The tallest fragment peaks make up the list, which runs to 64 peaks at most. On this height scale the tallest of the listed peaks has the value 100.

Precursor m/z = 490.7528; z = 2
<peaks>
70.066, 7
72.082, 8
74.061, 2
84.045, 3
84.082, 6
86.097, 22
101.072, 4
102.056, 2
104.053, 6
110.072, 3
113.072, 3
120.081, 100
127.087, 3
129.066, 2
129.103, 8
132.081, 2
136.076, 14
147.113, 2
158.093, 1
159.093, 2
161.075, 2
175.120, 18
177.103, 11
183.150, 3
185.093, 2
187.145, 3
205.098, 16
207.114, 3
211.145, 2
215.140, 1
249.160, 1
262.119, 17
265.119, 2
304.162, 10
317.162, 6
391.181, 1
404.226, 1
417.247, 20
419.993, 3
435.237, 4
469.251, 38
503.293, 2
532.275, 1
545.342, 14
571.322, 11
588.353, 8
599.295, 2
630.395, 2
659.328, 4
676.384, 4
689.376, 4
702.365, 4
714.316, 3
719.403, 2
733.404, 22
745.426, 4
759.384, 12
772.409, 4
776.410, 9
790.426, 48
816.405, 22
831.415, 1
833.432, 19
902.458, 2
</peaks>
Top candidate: FGGMK[Carbamyl]IER
Certainty: 90%
Molecular formula: C42H69N13O12S | Theoretical neutral mass: 979.4909 Da | Error: +0.1 ppm | Explained intensity: 55% | Bonds covered: 7 of 7 | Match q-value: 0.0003 | Residues whose order the peaks leave open: none
Matched peaks: imm. E-H2O 84.05 | imm. L/I 86.10 | imm. E 102.06 | imm. M 104.05 | imm. F 120.08 | y1-NH3 158.09 | y1 175.12 | a2 177.10 | b2 205.10 | b3 262.12 | y2 304.16 | y3 417.25 | y4-NH3 571.32 | y4 588.35 | b6-H2O 659.33 | y5-NH3 702.37 | y6-NH3 759.38 | y6 776.41 | y7-NH3 816.41 | y7 833.43

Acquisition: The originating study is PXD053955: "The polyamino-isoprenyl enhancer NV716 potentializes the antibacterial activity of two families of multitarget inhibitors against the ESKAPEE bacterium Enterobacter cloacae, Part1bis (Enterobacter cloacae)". This one is from Enterobacter cloacae. The sample: strain: ATCC 23355; material: cell lysate; extract: streptavidin enrichment of click-labelled proteins. The digestion used trypsin. The instrument was Q Exactive Plus. Processing: isotope clusters collapsed and converted to charge 1; other peaks left as measured.